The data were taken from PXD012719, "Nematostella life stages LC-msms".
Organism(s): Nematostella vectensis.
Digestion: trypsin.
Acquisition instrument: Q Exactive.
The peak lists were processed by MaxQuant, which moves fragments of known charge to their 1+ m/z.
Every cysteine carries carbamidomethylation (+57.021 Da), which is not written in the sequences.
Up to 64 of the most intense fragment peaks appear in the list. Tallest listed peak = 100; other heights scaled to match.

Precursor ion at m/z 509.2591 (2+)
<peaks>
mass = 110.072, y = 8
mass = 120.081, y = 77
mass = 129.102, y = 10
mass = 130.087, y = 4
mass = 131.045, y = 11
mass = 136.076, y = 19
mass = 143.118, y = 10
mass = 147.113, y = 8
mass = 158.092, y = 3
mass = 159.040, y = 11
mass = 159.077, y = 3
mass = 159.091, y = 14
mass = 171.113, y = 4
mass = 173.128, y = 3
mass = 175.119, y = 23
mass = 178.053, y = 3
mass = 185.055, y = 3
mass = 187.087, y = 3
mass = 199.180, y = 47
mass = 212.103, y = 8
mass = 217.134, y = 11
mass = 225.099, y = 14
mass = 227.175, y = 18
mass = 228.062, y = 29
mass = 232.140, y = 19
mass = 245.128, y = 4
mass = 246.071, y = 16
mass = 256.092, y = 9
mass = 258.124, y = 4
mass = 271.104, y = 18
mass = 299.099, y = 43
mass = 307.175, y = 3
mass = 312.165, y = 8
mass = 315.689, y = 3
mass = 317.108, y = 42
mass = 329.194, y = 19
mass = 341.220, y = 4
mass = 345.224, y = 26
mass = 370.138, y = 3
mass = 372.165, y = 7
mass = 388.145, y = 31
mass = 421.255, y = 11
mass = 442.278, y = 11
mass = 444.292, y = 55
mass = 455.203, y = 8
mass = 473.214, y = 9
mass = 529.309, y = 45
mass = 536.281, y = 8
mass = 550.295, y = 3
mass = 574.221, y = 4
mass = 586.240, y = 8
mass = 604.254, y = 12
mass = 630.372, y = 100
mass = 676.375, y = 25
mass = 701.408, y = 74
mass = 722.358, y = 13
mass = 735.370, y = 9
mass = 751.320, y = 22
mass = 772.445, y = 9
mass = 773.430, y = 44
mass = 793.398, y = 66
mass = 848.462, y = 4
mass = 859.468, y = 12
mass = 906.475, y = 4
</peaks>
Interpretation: [Carbamyl]-DSAAWVLGR 85%
PTMs: carbamylation on the N-terminus | Molecular formula: C44H68N14O14 | Theoretical neutral mass: 1016.5039 Da | Intensity explained: 47% | Backbone bonds with an ion: 8 of 8 | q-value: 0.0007 | From protein: Importin N-terminal domain-containing protein (NEMVEDRAFT_v1g182805, A7RWP4) | Species: Nematostella vectensis | Measured neutral mass: 1016.504 Da | Order not fixed by the main ion series: none
Fragment assignments:
| m/z | ion |
|---|---|
| 131.045 | a1 |
| 143.118 | int(LG-28) |
| 158.092 | y1-17 |
| 159.040 | b1 |
| 159.077 | int(SA) |
| 159.091 | imm W |
| 171.113 | int(LG) |
| 175.119 | y1 |
| 228.062 | b2-18 |
| 232.140 | y2 |
| 246.071 | b2 |
| 258.124 | int(AW) |
| 299.099 | b3-18 |
| 307.175 | y5-17^2 |
| 315.689 | y5^2 |
| 317.108 | b3 |
| 345.224 | y3 |
| 370.138 | b4-18 |
| 388.145 | b4 |
| 444.292 | y4 |
| 574.221 | b5 |
| 630.372 | y5 |
| 701.408 | y6 |
| 772.445 | y7 |